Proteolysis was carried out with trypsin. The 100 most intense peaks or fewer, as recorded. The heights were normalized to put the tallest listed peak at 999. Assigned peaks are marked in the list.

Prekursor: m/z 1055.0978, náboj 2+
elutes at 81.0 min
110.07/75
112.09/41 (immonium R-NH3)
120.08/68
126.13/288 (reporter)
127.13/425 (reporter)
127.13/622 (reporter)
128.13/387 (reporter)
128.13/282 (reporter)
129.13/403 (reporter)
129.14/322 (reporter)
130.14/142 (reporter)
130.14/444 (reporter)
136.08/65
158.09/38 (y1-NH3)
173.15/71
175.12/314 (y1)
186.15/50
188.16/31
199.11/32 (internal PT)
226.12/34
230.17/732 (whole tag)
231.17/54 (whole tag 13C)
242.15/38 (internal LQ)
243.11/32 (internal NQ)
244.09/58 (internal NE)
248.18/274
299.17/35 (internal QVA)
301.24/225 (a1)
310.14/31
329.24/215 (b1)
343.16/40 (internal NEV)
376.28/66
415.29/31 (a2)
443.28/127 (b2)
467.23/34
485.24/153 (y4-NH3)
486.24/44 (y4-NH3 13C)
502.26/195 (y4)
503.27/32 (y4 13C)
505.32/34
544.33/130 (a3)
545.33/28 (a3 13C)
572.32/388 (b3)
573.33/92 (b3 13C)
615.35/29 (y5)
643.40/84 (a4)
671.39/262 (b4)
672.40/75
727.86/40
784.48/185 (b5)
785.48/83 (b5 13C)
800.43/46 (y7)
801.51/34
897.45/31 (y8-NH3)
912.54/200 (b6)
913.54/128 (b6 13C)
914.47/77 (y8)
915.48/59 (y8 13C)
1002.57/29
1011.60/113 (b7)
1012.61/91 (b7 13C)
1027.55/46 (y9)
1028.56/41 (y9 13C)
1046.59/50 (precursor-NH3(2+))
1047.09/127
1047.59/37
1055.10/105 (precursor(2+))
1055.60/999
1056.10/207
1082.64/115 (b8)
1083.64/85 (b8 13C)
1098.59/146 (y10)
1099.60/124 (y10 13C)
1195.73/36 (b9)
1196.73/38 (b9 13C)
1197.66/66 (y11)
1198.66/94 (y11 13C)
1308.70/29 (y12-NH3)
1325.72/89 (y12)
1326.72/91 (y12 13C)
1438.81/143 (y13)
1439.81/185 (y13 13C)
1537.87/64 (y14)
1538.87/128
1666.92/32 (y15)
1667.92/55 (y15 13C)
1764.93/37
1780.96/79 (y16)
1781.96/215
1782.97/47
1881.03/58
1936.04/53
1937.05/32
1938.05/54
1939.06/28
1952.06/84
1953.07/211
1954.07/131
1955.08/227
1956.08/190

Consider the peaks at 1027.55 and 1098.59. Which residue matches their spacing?
Gap of 71.04 observed, consistent with residue mass 71.04 for alanine (A).

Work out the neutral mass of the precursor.
A neutral mass of 2108.181 Da follows from (m/z − 1.00728) × 2.

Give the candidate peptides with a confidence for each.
{"[TMT6plex]-VNEVLQVAINQGLPTER": 0.99}

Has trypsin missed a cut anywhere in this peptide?
None were missed.